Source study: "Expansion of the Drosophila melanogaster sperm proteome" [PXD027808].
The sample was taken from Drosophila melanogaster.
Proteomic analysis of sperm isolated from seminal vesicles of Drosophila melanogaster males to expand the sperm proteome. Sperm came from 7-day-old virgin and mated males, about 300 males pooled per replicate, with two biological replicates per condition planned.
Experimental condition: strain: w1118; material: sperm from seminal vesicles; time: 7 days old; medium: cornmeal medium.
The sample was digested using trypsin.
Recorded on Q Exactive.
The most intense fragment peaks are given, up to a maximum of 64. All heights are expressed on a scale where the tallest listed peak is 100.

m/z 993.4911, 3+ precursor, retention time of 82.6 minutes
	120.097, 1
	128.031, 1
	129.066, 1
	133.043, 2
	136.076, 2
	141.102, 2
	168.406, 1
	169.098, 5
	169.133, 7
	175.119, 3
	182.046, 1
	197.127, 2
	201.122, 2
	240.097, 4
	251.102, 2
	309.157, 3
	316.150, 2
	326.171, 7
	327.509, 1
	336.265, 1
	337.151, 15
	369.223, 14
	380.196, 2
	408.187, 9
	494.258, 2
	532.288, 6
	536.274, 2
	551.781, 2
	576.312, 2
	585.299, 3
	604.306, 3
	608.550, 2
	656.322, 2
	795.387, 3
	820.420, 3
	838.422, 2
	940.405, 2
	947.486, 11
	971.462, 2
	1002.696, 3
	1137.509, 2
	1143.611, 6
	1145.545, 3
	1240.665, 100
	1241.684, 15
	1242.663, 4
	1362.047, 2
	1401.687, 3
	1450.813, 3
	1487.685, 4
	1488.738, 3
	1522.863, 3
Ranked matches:
  (pyro)-QQPAPVESGSVTVDISC(cam)PPVGASSIYPPR (0.90)
Modified residues: cyclisation to pyroglutamate on the N-terminus and carbamidomethylation on C17; Formula: C130H204N34O44S; Calculated monoisotopic mass: 2977.4491 Da; Intensity explained: 73%; Cleavages seen: 10 of 28; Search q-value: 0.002; Order not shown by the fragments: Q1-Q2, P5-V6, E7-C17, P19-V20, G21-I25
Annotation:
ion	m/z
GA internal	129.066
immonium C(cam)	133.043
immonium Y	136.076
PA-CO internal	141.102
PA internal	169.098
PV-CO internal	169.133
y1+	175.119
PV internal	197.127
VT internal	201.122
b2+	240.097
a3+	309.157
VES internal	316.150
PVE internal	326.171
b3+	337.151
y3+	369.223
b4+	408.187
PAPVE internal	494.258
y4+	532.288
a6+	576.312
b6+	604.306
y9+	947.486
y11+	1143.611
y12+	1240.665